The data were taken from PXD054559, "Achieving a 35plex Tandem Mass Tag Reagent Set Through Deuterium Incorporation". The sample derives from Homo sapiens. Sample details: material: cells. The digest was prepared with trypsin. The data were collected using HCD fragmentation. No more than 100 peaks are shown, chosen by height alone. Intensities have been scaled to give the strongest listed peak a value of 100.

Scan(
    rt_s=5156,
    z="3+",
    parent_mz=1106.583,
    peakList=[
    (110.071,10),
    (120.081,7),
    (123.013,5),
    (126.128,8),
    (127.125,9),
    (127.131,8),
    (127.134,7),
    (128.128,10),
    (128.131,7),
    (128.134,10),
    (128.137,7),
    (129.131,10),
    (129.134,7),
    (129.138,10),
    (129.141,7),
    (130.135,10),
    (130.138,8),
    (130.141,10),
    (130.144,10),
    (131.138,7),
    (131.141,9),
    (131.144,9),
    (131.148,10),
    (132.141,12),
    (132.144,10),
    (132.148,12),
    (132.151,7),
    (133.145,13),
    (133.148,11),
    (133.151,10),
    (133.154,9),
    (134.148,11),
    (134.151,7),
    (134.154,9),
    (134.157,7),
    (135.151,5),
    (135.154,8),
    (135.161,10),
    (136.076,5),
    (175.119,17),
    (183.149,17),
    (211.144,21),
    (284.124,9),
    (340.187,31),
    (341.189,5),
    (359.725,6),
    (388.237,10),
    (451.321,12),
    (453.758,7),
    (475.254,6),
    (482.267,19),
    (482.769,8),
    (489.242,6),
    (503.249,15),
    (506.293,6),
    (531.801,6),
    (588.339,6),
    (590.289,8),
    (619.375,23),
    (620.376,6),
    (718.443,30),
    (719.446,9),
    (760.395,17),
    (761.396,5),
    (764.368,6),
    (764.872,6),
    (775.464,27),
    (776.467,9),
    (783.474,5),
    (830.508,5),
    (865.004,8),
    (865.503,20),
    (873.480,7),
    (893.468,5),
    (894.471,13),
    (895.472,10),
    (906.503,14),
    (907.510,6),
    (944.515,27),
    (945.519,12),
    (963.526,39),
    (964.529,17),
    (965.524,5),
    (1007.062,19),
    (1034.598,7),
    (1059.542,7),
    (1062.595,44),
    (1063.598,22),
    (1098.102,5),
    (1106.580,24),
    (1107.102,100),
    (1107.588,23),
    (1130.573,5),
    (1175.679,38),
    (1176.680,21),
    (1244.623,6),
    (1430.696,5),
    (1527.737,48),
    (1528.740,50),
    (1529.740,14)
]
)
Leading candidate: (+304.21)-SNLVGMGVIPLEYLPGENADALGLTGQER
Confidence in the match: almost certain
Next best: none
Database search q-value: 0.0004
Source protein: Cytoplasmic aconitate hydratase (ACO1, P21399)
Position in protein: 806-834
Residues the ladder does not order: S1-N2, P10-L14, G16-E17, G23-L24, G26-E28
Peak identities:
| m/z | ion |
|---|---|
| 126.128 | tag reporter |
| 127.125 | tag reporter |
| 127.131 | tag reporter |
| 127.134 | tag reporter |
| 128.128 | tag reporter |
| 128.131 | tag reporter |
| 128.134 | tag reporter |
| 128.137 | tag reporter |
| 129.131 | tag reporter |
| 129.134 | tag reporter |
| 129.138 | tag reporter |
| 129.141 | tag reporter |
| 130.135 | tag reporter |
| 130.138 | tag reporter |
| 130.141 | tag reporter |
| 130.144 | tag reporter |
| 131.138 | tag reporter |
| 131.141 | tag reporter |
| 131.144 | tag reporter |
| 131.148 | tag reporter |
| 132.141 | tag reporter |
| 132.144 | tag reporter |
| 132.148 | tag reporter |
| 132.151 | tag reporter |
| 133.145 | tag reporter |
| 133.148 | tag reporter |
| 133.151 | tag reporter |
| 133.154 | tag reporter |
| 134.148 | tag reporter |
| 134.151 | tag reporter |
| 134.154 | tag reporter |
| 134.157 | tag reporter |
| 135.151 | tag reporter |
| 135.154 | tag reporter |
| 135.161 | tag reporter |
| 136.076 | Y immonium |
| 175.119 | y1 |
| 183.149 | IP-CO internal |
| 211.144 | IP internal |
| 284.124 | PGE internal |
| 340.187 | PLE internal |
| 341.189 | PLE internal M+1 |
| 489.242 | y4 |
| 503.249 | PLEY internal |
| 506.293 | b2 |
| 590.289 | y5 |
| 619.375 | b3 |
| 620.376 | b3 M+1 |
| 718.443 | b4 |
| 719.446 | b4 M+1 |
| 760.395 | y7 |
| 761.396 | y7 M+1 |
| 764.368 | y15++ |
| 764.872 | y15++ M+1 |
| 775.464 | b5 |
| 776.467 | b5 M+1 |
| 873.480 | y8 |
| 906.503 | b6 |
| 907.510 | b6 M+1 |
| 944.515 | y9 |
| 945.519 | y9 M+1 |
| 963.526 | b7 |
| 964.529 | b7 M+1 |
| 965.524 | b7 M+2 |
| 1034.598 | a8 |
| 1059.542 | y10 |
| 1062.595 | b8 |
| 1063.598 | b8 M+1 |
| 1106.580 | precursor+++ |
| 1130.573 | y11 |
| 1175.679 | b9 |
| 1176.680 | b9 M+1 |
| 1244.623 | y12 |
| 1430.696 | y14 |
| 1527.737 | y15 |
| 1528.740 | y15 M+1 |
| 1529.740 | y15 M+2 |